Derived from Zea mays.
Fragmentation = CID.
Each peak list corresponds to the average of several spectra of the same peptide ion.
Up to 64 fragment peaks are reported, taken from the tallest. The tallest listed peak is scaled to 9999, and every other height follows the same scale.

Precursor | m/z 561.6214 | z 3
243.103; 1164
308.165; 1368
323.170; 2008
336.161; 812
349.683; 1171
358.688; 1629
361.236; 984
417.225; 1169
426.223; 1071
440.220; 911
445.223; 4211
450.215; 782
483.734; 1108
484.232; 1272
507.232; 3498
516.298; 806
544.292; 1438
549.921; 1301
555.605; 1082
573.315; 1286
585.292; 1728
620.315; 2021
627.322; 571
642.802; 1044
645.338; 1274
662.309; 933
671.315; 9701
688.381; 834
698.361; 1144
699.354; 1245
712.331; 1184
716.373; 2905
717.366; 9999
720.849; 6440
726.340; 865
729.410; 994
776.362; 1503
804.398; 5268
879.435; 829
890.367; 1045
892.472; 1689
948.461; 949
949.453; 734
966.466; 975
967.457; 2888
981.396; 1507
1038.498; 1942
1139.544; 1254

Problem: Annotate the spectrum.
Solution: {"b3": 308.165, "b6²⁺": 323.170, "b7-H2O²⁺": 349.683, "b7²⁺": 358.688, "a4": 417.225, "b8²⁺": 440.220, "b4": 445.223, "y4": 450.215, "b9²⁺": 483.734, "y9²⁺": 484.232, "y5": 507.232, "a5": 516.298, "b5": 544.292, "p-H2O³⁺": 555.605, "y6": 620.315, "b6-H2O": 627.322, "b6": 645.338, "a7": 688.381, "b7-H2O": 698.361, "y7-H2O": 699.354, "b7": 716.373, "y7": 717.366, "y8": 804.398, "b8": 879.435, "b9-H2O": 948.461, "y9-H2O": 949.453, "b9": 966.466, "y9": 967.457, "y10": 1038.498, "y11": 1139.544}

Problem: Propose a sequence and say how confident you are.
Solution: HGIHVTAYSPLGSSEK
Probability correct: 0.99

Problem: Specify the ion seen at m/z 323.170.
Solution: Ion: b6²⁺. m/z: 323.170. Corresponds to the first 6 residues (HGIHVT), charge 2+.

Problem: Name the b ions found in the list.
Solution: b3, b4, b5, b6, b7, b8 and b9.

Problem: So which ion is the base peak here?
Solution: That peak, m/z 717.366, is y7: the last 7 residues (PLGSSEK), charge 1+.